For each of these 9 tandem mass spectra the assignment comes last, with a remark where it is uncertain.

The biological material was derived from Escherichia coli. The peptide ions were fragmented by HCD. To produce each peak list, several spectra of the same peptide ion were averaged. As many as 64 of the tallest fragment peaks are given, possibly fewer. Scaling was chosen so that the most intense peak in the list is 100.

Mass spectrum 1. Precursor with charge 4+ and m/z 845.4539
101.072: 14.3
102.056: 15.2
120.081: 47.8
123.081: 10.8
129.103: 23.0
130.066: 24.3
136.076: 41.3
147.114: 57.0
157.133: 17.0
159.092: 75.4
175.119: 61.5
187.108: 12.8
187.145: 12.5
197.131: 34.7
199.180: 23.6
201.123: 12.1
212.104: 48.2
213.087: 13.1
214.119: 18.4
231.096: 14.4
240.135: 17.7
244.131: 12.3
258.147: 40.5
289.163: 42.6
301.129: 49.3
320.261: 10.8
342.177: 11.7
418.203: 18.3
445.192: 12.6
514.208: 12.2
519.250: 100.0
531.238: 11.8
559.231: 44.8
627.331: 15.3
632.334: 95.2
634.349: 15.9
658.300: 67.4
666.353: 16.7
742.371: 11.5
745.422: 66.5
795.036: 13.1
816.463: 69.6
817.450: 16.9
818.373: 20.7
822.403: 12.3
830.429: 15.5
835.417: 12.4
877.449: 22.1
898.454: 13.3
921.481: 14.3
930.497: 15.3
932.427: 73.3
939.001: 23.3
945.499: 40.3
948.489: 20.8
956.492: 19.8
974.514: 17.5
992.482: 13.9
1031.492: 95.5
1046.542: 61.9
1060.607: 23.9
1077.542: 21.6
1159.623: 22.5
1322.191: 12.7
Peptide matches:
* VGTLPSHLAALM(ox)QTNIN(deam)VQTLLTEAILTENR (about even, 45%)
* VGTLPSHLAALM(ox)QTN(deam)INVQTLLTEAILTENR (about even, 45%)
Source protein: Alpha-galactosidase (melA, P06720)
Taxon: Escherichia coli
Annotation under the best match: [(101.072, "Q immonium"), (102.056, "E immonium"), (129.103, "a(2)"), (175.119, "y(1)"), (240.135, "b(3)-H2O"), (258.147, "b(3)"), (289.163, "y(2)"), (418.203, "y(3)"), (519.250, "y(4)"), (632.334, "y(5)"), (745.422, "y(6)"), (816.463, "y(7)"), (930.497, "b(18)-H2O++"), (945.499, "y(8)"), (1046.542, "y(9)"), (1060.607, "b(11)"), (1159.623, "y(10)")]

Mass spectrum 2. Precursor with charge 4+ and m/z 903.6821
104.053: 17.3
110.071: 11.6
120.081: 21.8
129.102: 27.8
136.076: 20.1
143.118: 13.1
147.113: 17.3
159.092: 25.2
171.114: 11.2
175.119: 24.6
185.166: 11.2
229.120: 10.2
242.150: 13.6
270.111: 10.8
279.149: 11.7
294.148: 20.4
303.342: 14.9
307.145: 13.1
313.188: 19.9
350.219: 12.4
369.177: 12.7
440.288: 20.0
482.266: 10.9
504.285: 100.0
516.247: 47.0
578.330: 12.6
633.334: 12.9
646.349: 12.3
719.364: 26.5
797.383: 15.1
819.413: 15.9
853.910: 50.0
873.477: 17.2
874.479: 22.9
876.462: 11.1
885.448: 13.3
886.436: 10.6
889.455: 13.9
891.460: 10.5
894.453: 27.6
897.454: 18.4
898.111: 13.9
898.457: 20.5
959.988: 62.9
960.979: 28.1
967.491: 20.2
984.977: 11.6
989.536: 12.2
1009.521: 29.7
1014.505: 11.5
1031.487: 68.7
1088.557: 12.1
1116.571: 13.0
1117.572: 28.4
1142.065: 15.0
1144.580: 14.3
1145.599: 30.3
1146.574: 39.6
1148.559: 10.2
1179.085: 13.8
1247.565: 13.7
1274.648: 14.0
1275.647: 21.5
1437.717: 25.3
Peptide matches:
* VIHDISEMNRIEPGDVLVTDMTDPDWEPIM(ox)K (highly likely, 90%)
Theoretical neutral mass: 3610.6994 Da
Source protein: Phosphoenolpyruvate synthase (ppsA, P23538)
Taxon: Escherichia coli
Residues whose order the peaks leave open: V1-H3, D4-I5, S6-E12, P13-D15, V16-L17, T19-M21, T22-D23, P24-D25, P28-I29
Annotation: [(104.053, "M immonium"), (110.071, "H immonium"), (129.102, "y(1)-H2O"), (147.113, "y(1)"), (159.092, "W immonium"), (185.166, "a(2)"), (229.120, "internal DI"), (270.111, "internal PGD"), (294.148, "y(2)"), (350.219, "b(3)"), (369.177, "internal PGDV"), (440.288, "y(4)-CH4SO"), (482.266, "internal PGDVL"), (504.285, "y(4)"), (516.247, "y(8)++"), (578.330, "b(5)"), (633.334, "y(5)"), (719.364, "b(12)++"), (819.413, "y(6)"), (853.910, "b(15)++"), (959.988, "b(17)++"), (967.491, "y(8)-CH4SO"), (1009.521, "b(18)++"), (1031.487, "y(8)"), (1247.565, "y(10)"), (1437.717, "b(12)")]

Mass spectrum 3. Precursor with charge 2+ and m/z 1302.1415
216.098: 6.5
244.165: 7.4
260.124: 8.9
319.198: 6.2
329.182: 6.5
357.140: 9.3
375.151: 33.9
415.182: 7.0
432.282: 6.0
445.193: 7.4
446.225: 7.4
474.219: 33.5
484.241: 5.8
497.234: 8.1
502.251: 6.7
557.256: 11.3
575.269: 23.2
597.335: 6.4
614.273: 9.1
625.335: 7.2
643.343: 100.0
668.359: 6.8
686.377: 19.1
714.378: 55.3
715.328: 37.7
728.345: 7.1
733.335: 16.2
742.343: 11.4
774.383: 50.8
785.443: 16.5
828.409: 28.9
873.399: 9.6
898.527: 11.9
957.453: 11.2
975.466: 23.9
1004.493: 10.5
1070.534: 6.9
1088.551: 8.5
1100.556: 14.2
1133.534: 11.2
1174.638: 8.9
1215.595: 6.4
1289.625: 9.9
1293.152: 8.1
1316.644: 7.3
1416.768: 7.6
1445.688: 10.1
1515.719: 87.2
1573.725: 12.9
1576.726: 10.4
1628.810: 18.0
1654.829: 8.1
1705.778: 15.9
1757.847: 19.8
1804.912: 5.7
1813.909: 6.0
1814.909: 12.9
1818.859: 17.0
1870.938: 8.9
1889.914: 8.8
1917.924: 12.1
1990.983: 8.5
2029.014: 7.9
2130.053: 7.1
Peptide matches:
* VN(deam)GELVDAC(cam)DLIEN(deam)DAQLSIITAK (highly likely, 90%)
Theoretical neutral mass: 2602.2684 Da
Source protein: Threonine--tRNA ligase (thrS, P0A8M3)
Taxon: Escherichia coli
Residues whose order the peaks leave open: V1-V6, C9-L11, I12-E13, N14-I20, T22-K24
Annotation: [(319.198, "y(3)"), (432.282, "y(4)"), (497.234, "b(5)-NH3"), (643.343, "y(12)-H2O++"), (728.345, "b(7)"), (1174.638, "y(11)"), (1293.152, "precursor-H2O++"), (1416.768, "y(13)"), (1804.912, "y(16)"), (1990.983, "y(18)")]

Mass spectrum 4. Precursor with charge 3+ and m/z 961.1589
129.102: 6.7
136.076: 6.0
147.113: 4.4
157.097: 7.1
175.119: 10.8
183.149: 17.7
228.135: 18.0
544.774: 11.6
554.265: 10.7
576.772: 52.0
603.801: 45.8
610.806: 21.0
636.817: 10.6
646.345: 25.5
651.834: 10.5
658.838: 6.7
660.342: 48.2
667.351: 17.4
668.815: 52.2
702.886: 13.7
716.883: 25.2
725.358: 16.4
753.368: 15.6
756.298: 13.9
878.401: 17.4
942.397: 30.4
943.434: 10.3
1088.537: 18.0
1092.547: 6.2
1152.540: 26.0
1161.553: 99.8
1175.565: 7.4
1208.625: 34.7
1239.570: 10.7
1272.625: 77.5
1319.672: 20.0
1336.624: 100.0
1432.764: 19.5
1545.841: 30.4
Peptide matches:
* VQQM(ox)IHPGVEALLLPSPISVEM(ox)SAM(ox)R (highly likely, 90%)
Theoretical neutral mass: 2880.4548 Da
Source protein: Phenylalanine--tRNA ligase beta subunit (pheT, P07395)
Taxon: Escherichia coli
Residues whose order the peaks leave open: V1-Q2, Q3-H6, P7-A11, P17-I18, S19-V20, E21-M25
Annotation: [(129.102, "internal GV-CO"), (157.097, "internal GV"), (175.119, "y(1)"), (228.135, "b(2)"), (544.774, "y(10)-CH4SO++"), (576.772, "y(10)++"), (603.801, "b(11)++"), (636.817, "y(12)-CH4SO++"), (651.834, "b(12)-NH3++"), (660.342, "b(12)++"), (668.815, "y(12)++"), (716.883, "b(13)++"), (725.358, "y(13)++"), (753.368, "b(6)"), (756.298, "y(6)"), (878.401, "y(8)-CH4SO"), (942.397, "y(8)"), (1088.537, "y(10)-CH4SO"), (1152.540, "y(10)"), (1175.565, "y(11)-CH4SO"), (1239.570, "y(11)"), (1272.625, "y(12)-CH4SO"), (1319.672, "b(12)"), (1336.624, "y(12)"), (1432.764, "b(13)"), (1545.841, "b(14)")]

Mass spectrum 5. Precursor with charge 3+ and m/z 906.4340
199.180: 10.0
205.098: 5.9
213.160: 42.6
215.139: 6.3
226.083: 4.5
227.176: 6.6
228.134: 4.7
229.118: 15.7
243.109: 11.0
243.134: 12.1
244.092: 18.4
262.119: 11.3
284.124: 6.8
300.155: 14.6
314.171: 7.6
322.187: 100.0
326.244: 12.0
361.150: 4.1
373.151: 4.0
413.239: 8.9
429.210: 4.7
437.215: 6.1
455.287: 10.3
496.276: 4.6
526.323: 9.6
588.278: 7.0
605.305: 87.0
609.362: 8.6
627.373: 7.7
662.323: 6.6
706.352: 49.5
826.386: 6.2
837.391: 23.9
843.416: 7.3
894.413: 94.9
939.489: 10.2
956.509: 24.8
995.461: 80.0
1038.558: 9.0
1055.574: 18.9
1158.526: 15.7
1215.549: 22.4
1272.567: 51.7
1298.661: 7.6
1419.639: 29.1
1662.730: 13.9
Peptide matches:
* VLIEATSNQVN(deam)QFGGYTGMTPADFR (almost certain, 98%)
Theoretical neutral mass: 2716.2803 Da
Source protein: D-tagatose-1,6-bisphosphate aldolase subunit GatZ (gatZ, P0C8J8)
Taxon: Escherichia coli
Residues whose order the peaks leave open: V1-L2, S7-Q9, N11-Q12, P21-A22, F24-R25
Annotation: [(199.180, "internal LI-CO"), (205.098, "internal FG"), (213.160, "b(2)"), (215.139, "internal IE-CO"), (227.176, "internal LI"), (228.134, "internal QV"), (243.109, "internal NQ"), (243.134, "internal IE"), (244.092, "internal N(deam)Q"), (262.119, "internal FGG"), (284.124, "internal PAD"), (314.171, "internal IEA"), (322.187, "y(2)"), (326.244, "b(3)"), (429.210, "internal SNQV"), (437.215, "y(3)"), (455.287, "b(4)"), (526.323, "b(5)"), (588.278, "y(5)-NH3"), (605.305, "y(5)"), (609.362, "b(6)-H2O"), (627.373, "b(6)"), (706.352, "y(6)"), (837.391, "y(7)"), (894.413, "y(8)"), (956.509, "b(9)"), (995.461, "y(9)"), (1055.574, "b(10)"), (1158.526, "y(10)"), (1215.549, "y(11)"), (1272.567, "y(12)"), (1298.661, "b(12)"), (1419.639, "y(13)"), (1662.730, "y(15)")]

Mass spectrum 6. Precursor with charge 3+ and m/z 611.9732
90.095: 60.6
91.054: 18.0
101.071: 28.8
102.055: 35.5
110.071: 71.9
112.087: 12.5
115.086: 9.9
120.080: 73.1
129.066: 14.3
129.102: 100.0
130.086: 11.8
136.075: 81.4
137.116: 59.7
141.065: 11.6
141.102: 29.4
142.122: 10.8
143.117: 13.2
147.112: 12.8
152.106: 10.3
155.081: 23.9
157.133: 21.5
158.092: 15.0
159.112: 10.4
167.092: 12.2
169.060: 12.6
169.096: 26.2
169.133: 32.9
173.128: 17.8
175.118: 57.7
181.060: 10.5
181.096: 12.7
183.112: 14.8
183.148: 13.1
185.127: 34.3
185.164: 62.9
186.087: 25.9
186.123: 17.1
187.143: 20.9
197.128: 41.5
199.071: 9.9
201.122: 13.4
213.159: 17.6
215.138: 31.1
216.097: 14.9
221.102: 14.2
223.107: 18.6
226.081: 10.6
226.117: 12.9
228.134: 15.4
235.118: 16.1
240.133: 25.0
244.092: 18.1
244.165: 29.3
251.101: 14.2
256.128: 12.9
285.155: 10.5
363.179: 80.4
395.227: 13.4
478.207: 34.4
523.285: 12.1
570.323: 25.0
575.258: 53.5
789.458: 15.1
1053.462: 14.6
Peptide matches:
* VIN(deam)EPVKYSVEPN(deam)GMR (highly likely, 90%)
Theoretical neutral mass: 1832.8979 Da
Source protein: Probable L,D-transpeptidase YnhG (ynhG, P76193)
Taxon: Escherichia coli
Residues whose order the peaks leave open: V1-I2, N3-K7, Y8-E11, G14-M15
Annotation: [(102.055, "E immonium"), (112.087, "R-NH3 immonium"), (136.075, "Y immonium"), (158.092, "y(1)-NH3"), (175.118, "y(1)"), (185.164, "a(2)"), (213.159, "b(2)"), (363.179, "y(3)"), (478.207, "y(4)"), (575.258, "y(5)"), (1053.462, "y(9)")]

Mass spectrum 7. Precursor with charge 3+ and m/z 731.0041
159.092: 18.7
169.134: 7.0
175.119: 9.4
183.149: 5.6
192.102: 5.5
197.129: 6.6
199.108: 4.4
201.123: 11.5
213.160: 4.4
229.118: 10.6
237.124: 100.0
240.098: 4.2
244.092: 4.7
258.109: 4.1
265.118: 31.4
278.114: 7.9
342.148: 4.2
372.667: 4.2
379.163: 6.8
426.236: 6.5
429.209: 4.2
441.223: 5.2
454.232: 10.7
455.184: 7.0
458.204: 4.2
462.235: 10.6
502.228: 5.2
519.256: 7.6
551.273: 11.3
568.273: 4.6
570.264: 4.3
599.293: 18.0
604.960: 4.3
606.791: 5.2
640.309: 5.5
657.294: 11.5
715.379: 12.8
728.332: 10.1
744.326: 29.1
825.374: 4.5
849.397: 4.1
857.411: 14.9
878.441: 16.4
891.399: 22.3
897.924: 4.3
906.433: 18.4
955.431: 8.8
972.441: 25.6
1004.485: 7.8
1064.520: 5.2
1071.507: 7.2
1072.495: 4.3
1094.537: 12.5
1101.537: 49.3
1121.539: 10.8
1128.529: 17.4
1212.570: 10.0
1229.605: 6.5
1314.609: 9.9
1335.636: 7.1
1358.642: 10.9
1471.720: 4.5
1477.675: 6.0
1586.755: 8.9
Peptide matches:
* TYN(deam)PQDIEQPLYEHWEK (almost certain, 99%)
Theoretical neutral mass: 2189.9906 Da
Source protein: Valine--tRNA ligase (valS, P07118)
Taxon: Escherichia coli
Residues whose order the peaks leave open: T1-Y2, P4-Q5, W15-K17
Annotation: [(159.092, "W immonium"), (201.123, "internal DI-CO"), (229.118, "internal DI"), (237.124, "a(2)"), (240.098, "internal EQ-H2O"), (244.092, "internal QD"), (258.109, "internal EQ"), (265.118, "b(2)"), (454.232, "internal PQDI"), (462.235, "y(3)"), (551.273, "y(8)++"), (599.293, "y(4)"), (606.791, "y(9)-NH3++"), (640.309, "internal PLYEH"), (728.332, "y(5)"), (849.397, "y(13)-NH3++"), (891.399, "y(6)"), (897.924, "y(14)-NH3++"), (906.433, "y(14)++"), (955.431, "y(15)-NH3++"), (1004.485, "y(7)"), (1101.537, "y(8)"), (1212.570, "y(9)-NH3"), (1229.605, "y(9)"), (1358.642, "y(10)"), (1471.720, "y(11)"), (1586.755, "y(12)")]

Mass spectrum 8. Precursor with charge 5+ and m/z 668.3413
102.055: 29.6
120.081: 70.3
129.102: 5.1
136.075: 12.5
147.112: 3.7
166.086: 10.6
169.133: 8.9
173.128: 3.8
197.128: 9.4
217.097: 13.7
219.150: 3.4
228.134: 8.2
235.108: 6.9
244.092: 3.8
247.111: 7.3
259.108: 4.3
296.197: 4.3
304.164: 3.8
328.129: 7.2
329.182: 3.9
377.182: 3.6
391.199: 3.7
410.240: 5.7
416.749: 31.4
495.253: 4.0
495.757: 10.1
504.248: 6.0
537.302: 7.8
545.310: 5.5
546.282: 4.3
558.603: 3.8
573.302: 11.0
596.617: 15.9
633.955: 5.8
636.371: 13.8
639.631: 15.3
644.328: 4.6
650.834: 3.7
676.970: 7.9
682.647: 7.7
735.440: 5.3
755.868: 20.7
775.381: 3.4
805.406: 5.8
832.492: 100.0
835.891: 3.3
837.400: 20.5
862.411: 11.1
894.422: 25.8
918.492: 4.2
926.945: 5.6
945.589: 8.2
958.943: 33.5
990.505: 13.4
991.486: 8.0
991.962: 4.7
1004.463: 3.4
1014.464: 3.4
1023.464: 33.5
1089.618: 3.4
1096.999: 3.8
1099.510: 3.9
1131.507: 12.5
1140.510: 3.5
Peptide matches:
* VM(ox)VTSHLGRPTEGEYNEEFSLLPVVNYLK (almost certain, 99%)
Theoretical neutral mass: 3336.6700 Da
Source protein: Phosphoglycerate kinase (pgk, P0A799)
Taxon: Escherichia coli
Residues whose order the peaks leave open: V1-M2, V3-E14, N26-L28
Annotation: [(102.055, "E immonium"), (120.081, "F immonium"), (129.102, "y(1)-H2O"), (136.075, "Y immonium"), (147.112, "y(1)"), (169.133, "internal PV-CO"), (197.128, "internal PV"), (217.097, "internal FS-H2O"), (235.108, "internal FS"), (244.092, "internal NE"), (247.111, "b(2)"), (296.197, "internal PVV"), (377.182, "internal VNY"), (391.199, "internal NYL"), (410.240, "internal PVVN"), (416.749, "y(7)++"), (504.248, "b(14)+++"), (537.302, "y(4)"), (558.603, "b(15)+++"), (573.302, "internal PVVNY"), (596.617, "b(16)+++"), (636.371, "y(5)"), (639.631, "b(17)+++"), (682.647, "b(18)+++"), (735.440, "y(6)"), (755.868, "b(14)++"), (832.492, "y(7)"), (837.400, "b(15)++"), (894.422, "b(16)++"), (958.943, "b(17)++"), (1014.464, "b(18)-H2O++"), (1023.464, "b(18)++"), (1096.999, "b(19)++"), (1131.507, "b(20)-H2O++"), (1140.510, "b(20)++")]

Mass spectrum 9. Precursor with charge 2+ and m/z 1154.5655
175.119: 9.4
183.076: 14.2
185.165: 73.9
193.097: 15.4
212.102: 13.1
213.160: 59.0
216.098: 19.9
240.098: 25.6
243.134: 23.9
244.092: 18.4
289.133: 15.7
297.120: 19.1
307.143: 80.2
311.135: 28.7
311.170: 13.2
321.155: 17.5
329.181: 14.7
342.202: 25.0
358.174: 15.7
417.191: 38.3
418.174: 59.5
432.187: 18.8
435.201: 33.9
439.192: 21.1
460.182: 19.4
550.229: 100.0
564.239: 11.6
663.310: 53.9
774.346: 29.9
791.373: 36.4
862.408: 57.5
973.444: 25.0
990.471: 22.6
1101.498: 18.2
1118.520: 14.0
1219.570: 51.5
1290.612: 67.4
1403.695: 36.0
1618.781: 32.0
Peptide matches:
* VLEAGGYSQLATQQAQIDQC(cam)K (almost certain, 99%)
Theoretical neutral mass: 2307.1165 Da
Source protein: Periplasmic protein TorT (torT, P38683)
Taxon: Escherichia coli
Residues whose order the peaks leave open: V1-L2, A4-Y7, S8-Q9, C20-K21
Annotation: [(185.165, "a(2)"), (213.160, "b(2)"), (216.098, "internal SQ"), (243.134, "internal LE"), (244.092, "internal DQ"), (289.133, "y(2)-H2O"), (307.143, "y(2)"), (311.170, "internal SQL-H2O"), (329.181, "internal SQL"), (342.202, "b(3)"), (358.174, "internal TQQ"), (417.191, "y(3)-H2O"), (418.174, "y(3)-NH3"), (435.201, "y(3)"), (550.229, "y(4)"), (663.310, "y(5)"), (774.346, "y(6)-NH3"), (791.373, "y(6)"), (862.408, "y(7)"), (973.444, "y(8)-NH3"), (990.471, "y(8)"), (1101.498, "y(9)-NH3"), (1118.520, "y(9)"), (1219.570, "y(10)"), (1290.612, "y(11)"), (1403.695, "y(12)"), (1618.781, "y(14)")]